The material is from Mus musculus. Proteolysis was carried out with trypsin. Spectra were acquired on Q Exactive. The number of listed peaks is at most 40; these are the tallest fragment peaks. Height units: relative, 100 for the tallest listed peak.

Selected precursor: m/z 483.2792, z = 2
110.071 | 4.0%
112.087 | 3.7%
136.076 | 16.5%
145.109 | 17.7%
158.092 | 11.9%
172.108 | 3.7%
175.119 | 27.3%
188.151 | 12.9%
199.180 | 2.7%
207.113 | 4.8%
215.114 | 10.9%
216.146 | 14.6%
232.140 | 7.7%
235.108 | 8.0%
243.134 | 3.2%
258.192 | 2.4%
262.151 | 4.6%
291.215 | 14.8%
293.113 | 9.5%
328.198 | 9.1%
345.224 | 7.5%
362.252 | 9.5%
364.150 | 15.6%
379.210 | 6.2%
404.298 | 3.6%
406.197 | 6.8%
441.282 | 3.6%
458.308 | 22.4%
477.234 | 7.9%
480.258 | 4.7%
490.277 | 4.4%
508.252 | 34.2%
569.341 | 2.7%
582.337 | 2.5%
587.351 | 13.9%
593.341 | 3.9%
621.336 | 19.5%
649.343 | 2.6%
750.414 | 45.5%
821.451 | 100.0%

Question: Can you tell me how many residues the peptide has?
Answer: Residues: 7.

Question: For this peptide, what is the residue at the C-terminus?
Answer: R = arginine.

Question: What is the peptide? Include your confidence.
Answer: [+144.1021]-AYELLGR
Certainty: confident

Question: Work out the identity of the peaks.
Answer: [(112.087, "immonium R-17"), (136.076, "immonium Y"), (145.109, "intact tag"), (158.092, "y1-17"), (175.119, "y1"), (188.151, "a1"), (215.114, "y2-17"), (216.146, "b1"), (232.140, "y2"), (243.134, "int EL"), (293.113, "int YE"), (328.198, "y3-17"), (345.224, "y3"), (379.210, "b2"), (406.197, "int YEL"), (441.282, "y4-17"), (458.308, "y4"), (480.258, "a3"), (508.252, "b3"), (569.341, "y5-18"), (587.351, "y5"), (593.341, "a4"), (621.336, "b4"), (750.414, "y6")]

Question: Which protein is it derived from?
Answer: Cation channel sperm-associated protein 4 (Catsper4, Q8BVN3), residues 25 to 31.

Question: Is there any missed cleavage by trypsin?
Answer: Missed cleavages: none.

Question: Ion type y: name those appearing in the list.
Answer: y1, y2, y3, y4, y5 and y6.